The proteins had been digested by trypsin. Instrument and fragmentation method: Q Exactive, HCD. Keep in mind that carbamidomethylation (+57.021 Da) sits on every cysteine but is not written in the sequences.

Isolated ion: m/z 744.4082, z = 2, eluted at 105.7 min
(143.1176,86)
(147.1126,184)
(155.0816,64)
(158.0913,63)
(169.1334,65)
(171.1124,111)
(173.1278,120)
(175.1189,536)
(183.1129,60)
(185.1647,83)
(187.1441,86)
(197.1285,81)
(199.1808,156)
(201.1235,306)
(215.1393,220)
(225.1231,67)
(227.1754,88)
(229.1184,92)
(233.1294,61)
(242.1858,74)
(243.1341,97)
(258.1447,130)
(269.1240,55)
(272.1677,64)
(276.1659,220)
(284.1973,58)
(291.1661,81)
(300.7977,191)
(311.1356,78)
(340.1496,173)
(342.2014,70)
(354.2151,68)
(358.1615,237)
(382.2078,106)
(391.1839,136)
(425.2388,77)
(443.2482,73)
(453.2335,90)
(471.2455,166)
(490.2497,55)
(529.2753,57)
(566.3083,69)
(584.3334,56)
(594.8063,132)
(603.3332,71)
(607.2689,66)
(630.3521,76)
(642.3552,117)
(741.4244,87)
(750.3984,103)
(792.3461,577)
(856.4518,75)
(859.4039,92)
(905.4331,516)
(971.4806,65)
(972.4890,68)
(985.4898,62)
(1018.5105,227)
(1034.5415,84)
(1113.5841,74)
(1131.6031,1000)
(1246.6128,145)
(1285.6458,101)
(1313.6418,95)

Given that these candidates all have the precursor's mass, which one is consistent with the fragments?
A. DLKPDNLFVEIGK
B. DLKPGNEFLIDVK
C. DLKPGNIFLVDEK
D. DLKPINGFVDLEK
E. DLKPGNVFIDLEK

Choice C (DLKPGNIFLVDEK).

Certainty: 99%
Fragment ions:
- y1, 147.1126
- a2, 201.1235
- b2, 229.1184
- y2-18, 258.1447
- internal PGN, 269.1240
- internal PGNI, 382.2078
- y3, 391.1839
- b8(2+), 443.2482
- y4, 490.2497
- internal PGNIF, 529.2753
- y10(2+), 566.3083
- y5, 603.3332
- y11(2+), 630.3521
- internal PGNIFL, 642.3552
- y6, 750.3984
- y9, 1034.5415
- y10-18, 1113.5841
- y10, 1131.6031